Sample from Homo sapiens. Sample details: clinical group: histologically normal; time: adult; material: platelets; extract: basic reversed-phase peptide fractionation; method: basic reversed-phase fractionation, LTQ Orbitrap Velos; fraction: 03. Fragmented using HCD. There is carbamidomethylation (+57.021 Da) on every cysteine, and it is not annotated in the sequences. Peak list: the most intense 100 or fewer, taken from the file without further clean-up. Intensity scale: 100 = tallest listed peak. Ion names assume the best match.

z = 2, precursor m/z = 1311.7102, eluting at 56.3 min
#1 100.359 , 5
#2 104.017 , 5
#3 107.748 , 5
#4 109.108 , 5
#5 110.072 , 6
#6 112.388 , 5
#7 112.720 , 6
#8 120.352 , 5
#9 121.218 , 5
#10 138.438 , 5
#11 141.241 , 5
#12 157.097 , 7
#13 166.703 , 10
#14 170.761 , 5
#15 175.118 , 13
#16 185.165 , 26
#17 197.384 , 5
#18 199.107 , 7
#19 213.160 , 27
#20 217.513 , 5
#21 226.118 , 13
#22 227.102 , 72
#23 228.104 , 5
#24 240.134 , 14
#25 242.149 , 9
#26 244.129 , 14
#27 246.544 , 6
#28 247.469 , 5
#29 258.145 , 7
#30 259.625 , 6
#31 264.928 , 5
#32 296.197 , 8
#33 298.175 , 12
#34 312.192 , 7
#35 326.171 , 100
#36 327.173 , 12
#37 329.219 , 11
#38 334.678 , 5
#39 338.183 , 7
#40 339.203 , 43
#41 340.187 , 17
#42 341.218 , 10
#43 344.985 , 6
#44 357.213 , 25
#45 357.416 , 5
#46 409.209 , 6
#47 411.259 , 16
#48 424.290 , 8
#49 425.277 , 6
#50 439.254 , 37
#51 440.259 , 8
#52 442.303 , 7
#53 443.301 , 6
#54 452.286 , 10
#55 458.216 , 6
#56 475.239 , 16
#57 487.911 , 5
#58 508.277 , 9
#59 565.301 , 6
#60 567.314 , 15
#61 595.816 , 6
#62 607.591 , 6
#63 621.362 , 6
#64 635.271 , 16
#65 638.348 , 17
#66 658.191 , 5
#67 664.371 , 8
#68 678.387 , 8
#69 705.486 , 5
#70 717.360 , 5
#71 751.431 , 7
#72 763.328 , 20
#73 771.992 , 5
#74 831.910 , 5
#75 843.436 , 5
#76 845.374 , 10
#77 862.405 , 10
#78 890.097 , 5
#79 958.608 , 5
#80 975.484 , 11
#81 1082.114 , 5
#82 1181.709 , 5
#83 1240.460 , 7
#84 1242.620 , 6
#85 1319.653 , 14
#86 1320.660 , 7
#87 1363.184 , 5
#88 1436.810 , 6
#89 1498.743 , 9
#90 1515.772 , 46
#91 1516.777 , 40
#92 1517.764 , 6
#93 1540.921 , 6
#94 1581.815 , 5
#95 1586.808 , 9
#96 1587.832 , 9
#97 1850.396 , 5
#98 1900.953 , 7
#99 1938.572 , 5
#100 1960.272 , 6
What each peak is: y1 +R 175.118 | y2 +Y 338.183 | y3 +H 475.239 | y4 +C 635.271 | y5 +Q 763.328 | y6 +V 862.405 | y7 +L 975.484 | y11 1319.653 | y13 +PV 1515.772 | y14 +A 1586.808 | b2 +IV 213.160 | b4 +GS 357.213 | y3-NH3 458.216 | y6-NH3 845.374 | y13-NH3 1498.743 | b4-H2O 339.203 | b5-H2O 452.286 | b7-H2O 678.387 | a2 185.165 | a4 329.219 | internal VGS-H2O 226.118 | internal GSL-H2O 240.134 | internal VGS 244.129 | internal GSL 258.145 | internal SLP 298.175 | internal PEV 326.171 | internal LPE 340.187 | internal VLQ 341.218 | internal LPEV 439.254 | internal PEVLQ 567.314 | internal PEVLQA 638.348 | immonium H 110.072 | internal PEV isotope 327.173 | internal LPEV isotope 440.259 | y11 isotope 1320.660 | y13 isotope 1516.777
ID: IVGSLPEVLQAPVGSSILVQCHYR (very strong, 99%)
Modified residues: only the fixed ones
Molecular formula: C117H192N32O34S
Theoretical neutral mass: 2621.3999 Da
Protein's organism: Homo sapiens
Order not fixed by the main ion series: I1-V2, G3-S4, L5-Q10, P12-V13, G14-I17